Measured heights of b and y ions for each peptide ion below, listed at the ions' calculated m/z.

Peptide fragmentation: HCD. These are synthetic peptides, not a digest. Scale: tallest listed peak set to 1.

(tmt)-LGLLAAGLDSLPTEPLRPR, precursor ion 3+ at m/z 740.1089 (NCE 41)
175.119,0.140 "y1+"
214.640,0.010 "y3++"
272.172,0.260 "y2+"
319.708,0.440 "y5++"
343.254,0.180 "b1+"
384.230,0.040 "y6++"
400.276,0.240 "b2+"
434.754,0.030 "y7++"
483.280,0.720 "y8++"
513.360,0.620 "b3+"
539.822,0.070 "y9++"
541.357,0.020 "y4+"
583.338,0.310 "y10++"
626.444,0.890 "b4+"
638.410,0.410 "y5+"
640.852,0.020 "y11++"
697.481,1.000 "b5+"
725.904,0.020 "y13++"
761.423,0.030 "y14++"
767.452,0.050 "y6+"
768.518,0.480 "b6+"
796.941,0.050 "y15++"
825.540,0.900 "b7+"
853.483,0.040 "y16++"
868.500,0.130 "y7+"
910.025,0.010 "y17++"
938.624,0.110 "b8+"
965.553,0.630 "y8+"
1022.604,0.030 "b18++"
1053.651,0.370 "b9+"
1078.637,0.030 "y9+"
1140.683,0.210 "b10+"
1165.669,0.090 "y10+"
1253.767,0.040 "b11+"
1280.696,0.030 "y11+"
1450.801,0.020 "y13+"
1521.838,0.010 "y14+"
1592.875,0.010 "y15+"

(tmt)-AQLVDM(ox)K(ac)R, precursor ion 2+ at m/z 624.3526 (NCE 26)
175.119,0.290 "y1+"
301.207,0.260 "b1+"
345.224,0.040 "y2+"
429.266,0.170 "b2+"
492.260,0.710 "y3+"
537.297,0.060 "b7++"
542.350,0.120 "b3+"
607.287,0.100 "y4+"
641.418,0.230 "b4+"
706.355,0.050 "y5+"
756.445,1.000 "b5+"
819.439,0.060 "y6+"
903.481,0.070 "b6+"
947.498,0.080 "y7+"
1073.586,0.070 "b7+"

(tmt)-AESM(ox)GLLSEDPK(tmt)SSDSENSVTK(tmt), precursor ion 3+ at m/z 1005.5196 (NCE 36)
301.207,0.080 "b1+"
376.276,0.110 "y1+"
430.250,0.120 "b2+"
477.323,0.120 "y2+"
517.282,0.060 "b3+"
576.392,0.040 "y3+"
663.424,0.040 "y4+"
664.317,0.020 "b4+"
721.339,0.020 "b5+"
777.467,0.060 "y5+"
820.449,0.020 "y11++"
834.423,0.040 "b6+"
866.963,0.010 "b12++"
868.975,1.000 "y12++"
906.509,0.020 "y6+"
926.489,0.030 "y13++"
947.507,0.030 "b7+"
991.010,0.020 "y14++"
993.541,0.160 "y7+"
1011.509,0.020 "b15++"
1034.539,0.040 "b8+"
1091.068,0.020 "y16++"
1108.568,0.020 "y8+"
1163.582,0.010 "b9+"
1176.121,0.020 "y18++"
1195.600,0.030 "y9+"
1278.609,0.130 "b10+"
1282.632,0.060 "y10+"
1736.943,0.020 "y12+"

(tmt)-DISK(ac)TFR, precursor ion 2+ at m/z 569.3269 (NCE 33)
175.119,1.000 "y1+"
322.187,0.160 "y2+"
345.197,0.850 "b1+"
358.213,0.050 "b4++"
408.737,0.240 "b5++"
423.235,0.070 "y3+"
458.281,0.270 "b2+"
482.271,0.020 "b6++"
545.313,0.190 "b3+"
593.341,0.080 "y4+"
680.373,0.250 "y5+"
715.419,0.430 "b4+"
793.457,0.590 "y6+"
816.466,0.530 "b5+"
963.535,0.240 "b6+"

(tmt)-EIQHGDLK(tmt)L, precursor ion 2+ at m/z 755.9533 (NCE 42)
359.213,1.000 "b1+"
456.279,0.050 "y6++"
472.297,0.540 "b2+"
489.360,0.300 "y2+"
600.355,0.640 "b3+"
602.444,0.400 "y3+"
690.406,0.050 "b8++"
717.471,0.070 "y4+"
737.414,0.210 "b4+"
774.492,0.340 "y5+"
794.436,0.090 "b5+"
909.463,0.350 "b6+"
911.551,0.210 "y6+"
1022.547,0.100 "b7+"
1039.610,0.080 "y7+"

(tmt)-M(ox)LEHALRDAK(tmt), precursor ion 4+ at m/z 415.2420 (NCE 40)
347.212,0.190 "y7+++"
359.724,0.060 "y4++"
376.276,0.300 "y1+"
377.206,0.390 "b1+"
378.699,0.050 "b4++"
414.218,0.020 "b5++"
416.266,0.270 "y5++"
447.313,0.270 "y2+"
451.785,1.000 "y6++"
490.290,0.120 "b2+"
520.314,0.310 "y7++"
562.340,0.240 "y3+"
584.835,0.070 "y8++"
619.332,0.090 "b3+"
641.377,0.030 "y9++"

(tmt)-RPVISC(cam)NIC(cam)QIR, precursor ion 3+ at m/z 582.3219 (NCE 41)
175.119,0.970 "y1+"
193.639,0.090 "b1++"
242.166,0.040 "b2++"
288.203,0.140 "y2+"
291.700,0.110 "b3++"
345.192,0.040 "y5++"
348.242,0.080 "b4++"
386.271,0.160 "b1+"
391.758,0.120 "b5++"
416.262,0.140 "y3+"
471.773,0.230 "b6++"
528.795,1.000 "b7++"
576.292,0.680 "y4+"
585.337,0.240 "b8++"
665.352,0.140 "b9++"
689.376,0.280 "y5+"
695.477,0.030 "b4+"
729.381,0.090 "b10++"
785.923,0.110 "b11++"
803.419,0.330 "y6+"
942.539,0.040 "b6+"
963.450,0.180 "y7+"
1050.482,0.360 "y8+"
1056.582,0.220 "b7+"
1163.566,0.090 "y9+"
1169.666,0.040 "b8+"
1262.634,0.030 "y10+"
1359.687,0.130 "y11+"

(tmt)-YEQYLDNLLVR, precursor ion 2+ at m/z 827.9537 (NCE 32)
175.119,0.460 "y1+"
274.187,0.050 "y2+"
387.271,0.040 "y3+"
393.234,0.270 "b1+"
500.355,0.040 "y4+"
522.276,0.320 "b2+"
614.398,1.000 "y5+"
650.335,0.230 "b3+"
729.425,0.080 "y6+"
813.398,0.240 "b4+"
842.509,0.090 "y7+"
926.482,0.140 "b5+"
1005.573,0.140 "y8+"
1041.509,0.690 "b6+"
1133.631,0.190 "y9+"
1155.552,0.230 "b7+"
1262.674,0.230 "y10+"
1268.636,0.170 "b8+"
1381.720,0.130 "b9+"
1480.788,0.130 "b10+"

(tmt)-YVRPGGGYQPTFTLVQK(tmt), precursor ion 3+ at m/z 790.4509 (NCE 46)
376.276,1.000 "y1+"
393.234,0.620 "b1+"
458.764,0.090 "b7++"
492.302,0.340 "b2+"
504.334,0.660 "y2+"
540.295,0.150 "b8++"
603.403,0.500 "y3+"
604.325,0.430 "b9++"
648.403,0.150 "b3+"
652.851,0.100 "b10++"
703.375,0.170 "b11++"
716.487,0.180 "y4+"
776.909,0.040 "b12++"
817.534,0.080 "y5+"
916.520,0.070 "b7+"
964.603,0.050 "y6+"
1065.651,0.030 "y7+"
1079.583,0.190 "b8+"
1207.642,0.150 "b9+"

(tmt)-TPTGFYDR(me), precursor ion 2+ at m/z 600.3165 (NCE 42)
189.135,1.000 "y1+"
304.162,0.040 "y2+"
331.218,0.380 "b1+"
467.225,0.020 "y3+"
529.318,0.020 "b3+"
586.340,0.120 "b4+"
614.293,0.010 "y4+"
671.315,0.050 "y5+"
733.408,0.080 "b5+"
772.362,0.040 "y6+"
869.415,0.180 "y7+"
896.472,0.010 "b6+"
1011.498,0.030 "b7+"

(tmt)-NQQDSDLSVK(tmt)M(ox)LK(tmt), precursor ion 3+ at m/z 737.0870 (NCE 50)
344.213,0.990 "b1+"
376.276,0.610 "y1+"
472.272,0.610 "b2+"
489.360,0.280 "y2+"
600.330,0.300 "b3+"
715.357,0.610 "b4+"
802.389,0.100 "b5+"
917.416,1.000 "b6+"
1030.500,0.140 "b7+"
1117.532,0.210 "b8+"

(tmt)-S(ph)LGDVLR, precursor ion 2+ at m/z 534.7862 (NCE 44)
175.119,1.000 "y1+"
288.203,0.090 "y2+"
387.271,0.810 "y3+"
397.169,0.150 "b1+"
502.298,0.040 "y4+"
559.320,0.120 "y5+"
567.274,0.020 "b3+"
672.404,0.080 "y6+"
682.301,0.200 "b4+"
781.369,0.040 "b5+"

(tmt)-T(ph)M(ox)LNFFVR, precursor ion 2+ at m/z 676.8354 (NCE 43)
175.119,1.000 "y1+"
274.187,0.110 "y2+"
411.184,0.120 "b1+"
421.256,0.120 "y3+"
558.220,0.020 "b2+"
568.324,0.140 "y4+"
671.304,0.020 "b3+"
682.367,0.180 "y5+"
785.347,0.040 "b4+"
795.451,0.170 "y6+"
932.415,0.010 "b5+"